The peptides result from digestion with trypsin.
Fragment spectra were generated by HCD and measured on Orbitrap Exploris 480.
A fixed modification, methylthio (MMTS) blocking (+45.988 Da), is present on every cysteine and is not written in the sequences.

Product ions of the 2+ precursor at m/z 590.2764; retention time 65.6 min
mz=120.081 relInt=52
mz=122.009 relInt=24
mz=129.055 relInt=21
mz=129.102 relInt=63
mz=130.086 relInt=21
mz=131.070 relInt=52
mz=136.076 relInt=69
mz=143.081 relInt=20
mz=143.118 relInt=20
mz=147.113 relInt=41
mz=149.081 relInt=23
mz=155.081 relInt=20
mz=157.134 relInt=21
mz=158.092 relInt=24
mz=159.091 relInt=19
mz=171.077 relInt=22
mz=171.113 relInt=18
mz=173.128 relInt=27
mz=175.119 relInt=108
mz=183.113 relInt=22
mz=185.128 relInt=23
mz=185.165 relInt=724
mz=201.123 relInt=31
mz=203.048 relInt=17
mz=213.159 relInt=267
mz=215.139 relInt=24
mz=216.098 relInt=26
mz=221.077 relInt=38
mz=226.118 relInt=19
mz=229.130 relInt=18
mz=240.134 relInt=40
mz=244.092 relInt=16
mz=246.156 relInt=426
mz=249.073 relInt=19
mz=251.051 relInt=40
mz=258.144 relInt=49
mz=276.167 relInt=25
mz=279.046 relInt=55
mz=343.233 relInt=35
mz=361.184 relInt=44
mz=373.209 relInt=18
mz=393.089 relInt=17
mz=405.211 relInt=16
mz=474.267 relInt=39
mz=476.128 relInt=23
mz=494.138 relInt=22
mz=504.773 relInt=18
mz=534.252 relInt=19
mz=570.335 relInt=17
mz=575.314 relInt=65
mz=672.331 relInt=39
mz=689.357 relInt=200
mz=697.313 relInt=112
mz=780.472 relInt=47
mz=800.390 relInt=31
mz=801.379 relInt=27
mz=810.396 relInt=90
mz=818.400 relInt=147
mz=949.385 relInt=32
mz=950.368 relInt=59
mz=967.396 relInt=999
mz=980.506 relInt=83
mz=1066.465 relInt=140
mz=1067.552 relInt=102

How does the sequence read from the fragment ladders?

Precursor m/z = 590.2764, charge = 2+, neutral mass = 1178.538 Da.

y ions: C-terminus first, starting mass water plus a proton (19.018):
y1 175.119: +156.101 = R
y2 246.156: +71.037 = A
y3 361.184: +115.028 = D
y4 474.267: +113.083 = L/I
y5 575.314: +101.047 = T
y6 689.357: +114.043 = N
y7 818.400: +129.043 = E
y8 967.396: +148.996 = C(+45.99)
y9 1066.465: +99.069 = V
Gap from the last y ion to MH+: 113.08 = L/I

Match: IVCENTLDAR, calculated mass 1178.542 Da. Caveat: nothing in these steps tells L from I.

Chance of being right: 99%
Identified fragments: 158.092: y1-NH3; 175.119: y1; 185.165: a2; 213.159: b2; 215.139: internal TL; 216.098: internal NT; 221.077: internal VC-CO; 229.130: y2-NH3; 244.092: internal EN; 246.156: y2; 249.073: internal VC; 251.051: internal CE-CO; 279.046: internal CE; 361.184: y3; 393.089: internal CEN; 474.267: y4; 494.138: internal CENT; 575.314: y5; 672.331: y6-NH3; 689.357: y6; 800.390: y7-H2O; 818.400: y7; 949.385: y8-H2O; 950.368: y8-NH3; 967.396: y8; 1066.465: y9